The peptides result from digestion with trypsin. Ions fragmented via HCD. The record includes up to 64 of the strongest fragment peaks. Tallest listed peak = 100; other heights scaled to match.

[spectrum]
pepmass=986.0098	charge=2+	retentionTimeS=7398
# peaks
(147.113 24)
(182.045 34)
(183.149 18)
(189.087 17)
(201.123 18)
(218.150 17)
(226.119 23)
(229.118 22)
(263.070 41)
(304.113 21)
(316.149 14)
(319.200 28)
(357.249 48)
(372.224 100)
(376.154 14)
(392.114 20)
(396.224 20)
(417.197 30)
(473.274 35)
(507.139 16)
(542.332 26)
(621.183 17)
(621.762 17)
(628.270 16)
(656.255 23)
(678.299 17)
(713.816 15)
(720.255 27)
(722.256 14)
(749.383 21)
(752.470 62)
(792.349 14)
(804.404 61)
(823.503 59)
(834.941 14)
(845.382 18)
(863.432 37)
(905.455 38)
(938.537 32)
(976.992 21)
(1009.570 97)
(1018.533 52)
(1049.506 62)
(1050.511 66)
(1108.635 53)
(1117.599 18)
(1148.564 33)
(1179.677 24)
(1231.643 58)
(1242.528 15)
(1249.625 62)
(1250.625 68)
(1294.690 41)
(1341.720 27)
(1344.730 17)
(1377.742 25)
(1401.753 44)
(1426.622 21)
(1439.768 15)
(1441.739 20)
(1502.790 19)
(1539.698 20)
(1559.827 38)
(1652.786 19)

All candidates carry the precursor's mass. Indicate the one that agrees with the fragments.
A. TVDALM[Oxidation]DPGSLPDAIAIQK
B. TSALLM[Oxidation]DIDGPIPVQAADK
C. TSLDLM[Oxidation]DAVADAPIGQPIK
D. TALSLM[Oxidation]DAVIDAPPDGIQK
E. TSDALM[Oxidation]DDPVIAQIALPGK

C.

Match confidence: very strong
Marked peaks:
147.113 → y1
189.087 → b2
316.149 → int. SLD
357.249 → y3
376.154 → int. DLM[Oxidation]
396.224 → int. PIGQ
417.197 → b4
542.332 → y5
752.470 → y7
792.349 → b7
823.503 → y8
845.382 → b8-H2O
938.537 → y9
976.992 → p-H2O^2+
1009.570 → y10
1108.635 → y11
1179.677 → y12
1294.690 → y13
1377.742 → y14-CH4SO
1441.739 → y14
Probably mixed in: DM[Oxidation]EDNVTVWNFETPQK [z=2] - b2 263.070, y3 372.224, b3 392.114, y4 473.274, b4 507.139, b5 621.183, b6 720.255, y6 749.383, y7 863.432, y8 1049.506, y10 1249.625